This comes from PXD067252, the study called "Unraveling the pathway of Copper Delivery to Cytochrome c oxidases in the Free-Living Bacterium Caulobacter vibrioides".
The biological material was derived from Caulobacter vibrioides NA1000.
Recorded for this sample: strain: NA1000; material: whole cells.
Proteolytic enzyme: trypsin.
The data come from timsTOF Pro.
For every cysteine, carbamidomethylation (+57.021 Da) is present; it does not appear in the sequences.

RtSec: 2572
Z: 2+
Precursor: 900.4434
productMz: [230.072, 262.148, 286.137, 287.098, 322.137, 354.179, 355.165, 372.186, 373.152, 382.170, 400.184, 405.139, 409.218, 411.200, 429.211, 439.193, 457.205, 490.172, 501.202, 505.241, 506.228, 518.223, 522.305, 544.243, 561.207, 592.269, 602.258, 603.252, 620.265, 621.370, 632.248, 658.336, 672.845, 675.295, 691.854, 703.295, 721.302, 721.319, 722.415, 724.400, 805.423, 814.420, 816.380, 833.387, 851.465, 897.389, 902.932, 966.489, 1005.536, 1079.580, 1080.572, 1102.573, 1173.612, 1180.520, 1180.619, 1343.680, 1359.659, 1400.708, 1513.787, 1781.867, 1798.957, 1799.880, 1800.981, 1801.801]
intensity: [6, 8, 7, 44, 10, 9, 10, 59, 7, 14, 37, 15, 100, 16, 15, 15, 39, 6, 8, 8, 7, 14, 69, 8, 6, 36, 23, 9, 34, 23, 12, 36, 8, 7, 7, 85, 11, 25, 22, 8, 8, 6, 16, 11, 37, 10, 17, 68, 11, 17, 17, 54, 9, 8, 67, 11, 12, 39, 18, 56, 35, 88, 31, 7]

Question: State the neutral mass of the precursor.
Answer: 1798.872 Da; that is (m/z − 1.00728) times 2.

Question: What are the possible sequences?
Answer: DGGGLGYTIDETVIFSR 99%

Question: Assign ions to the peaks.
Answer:
262.148 y2
287.098 b4
322.137 GYT internal
372.186 a5
382.170 b5-H2O
400.184 b5
409.218 y3
429.211 a6
439.193 b6-H2O
457.205 b6
522.305 y4
592.269 a7
602.258 b7-H2O
620.265 b7
621.370 y5
691.854 y12-H2O++
703.295 b8-H2O
721.319 b8
722.415 y6
805.423 y15-H2O++
814.420 y15++
816.380 b9-H2O
851.465 y7
966.489 y8
1079.580 y9
1180.619 y10
1343.680 y11
1400.708 y12
1513.787 y13
1799.880 prec

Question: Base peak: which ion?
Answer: The m/z 409.218 peak is y3, meaning the last 3 residues (FSR), charge 1+.

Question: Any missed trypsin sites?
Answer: Zero missed sites.

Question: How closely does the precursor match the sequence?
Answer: Expected m/z 900.4441; deviation -0.8 ppm.

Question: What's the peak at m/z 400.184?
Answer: The signal at m/z 400.184 is annotated b5: the first 5 residues (DGGGL), charge 1+.